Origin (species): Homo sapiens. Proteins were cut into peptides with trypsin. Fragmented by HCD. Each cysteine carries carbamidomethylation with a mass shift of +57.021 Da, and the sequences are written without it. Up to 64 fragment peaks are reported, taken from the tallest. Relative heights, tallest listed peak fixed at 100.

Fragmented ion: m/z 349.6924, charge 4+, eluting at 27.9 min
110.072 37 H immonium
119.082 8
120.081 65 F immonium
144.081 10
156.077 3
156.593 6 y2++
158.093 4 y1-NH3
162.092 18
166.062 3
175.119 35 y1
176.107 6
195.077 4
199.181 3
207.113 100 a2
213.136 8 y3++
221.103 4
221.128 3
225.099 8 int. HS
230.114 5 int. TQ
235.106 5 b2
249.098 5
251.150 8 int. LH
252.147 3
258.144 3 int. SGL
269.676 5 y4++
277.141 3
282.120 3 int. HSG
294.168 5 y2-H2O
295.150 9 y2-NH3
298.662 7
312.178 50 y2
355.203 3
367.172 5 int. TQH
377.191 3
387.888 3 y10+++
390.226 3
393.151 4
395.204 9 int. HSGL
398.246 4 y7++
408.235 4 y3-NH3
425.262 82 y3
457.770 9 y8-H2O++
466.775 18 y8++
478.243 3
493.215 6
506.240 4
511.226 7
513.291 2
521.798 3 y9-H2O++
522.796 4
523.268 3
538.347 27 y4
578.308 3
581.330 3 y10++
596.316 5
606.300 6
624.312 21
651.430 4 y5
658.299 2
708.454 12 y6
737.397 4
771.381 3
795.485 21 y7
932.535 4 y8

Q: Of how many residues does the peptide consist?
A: Residues: 12.

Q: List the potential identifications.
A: SFTQHSGLILHR [99%]

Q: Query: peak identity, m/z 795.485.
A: The signal at m/z 795.485 corresponds to y7, namely the last 7 residues (SGLILHR), charge 1+.

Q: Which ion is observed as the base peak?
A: mz=207.113; ion=a2; description=the first 2 residues (SF), charge 1+, minus CO

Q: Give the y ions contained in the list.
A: y1, y2, y3, y4, y5, y6, y7, y8 and y10.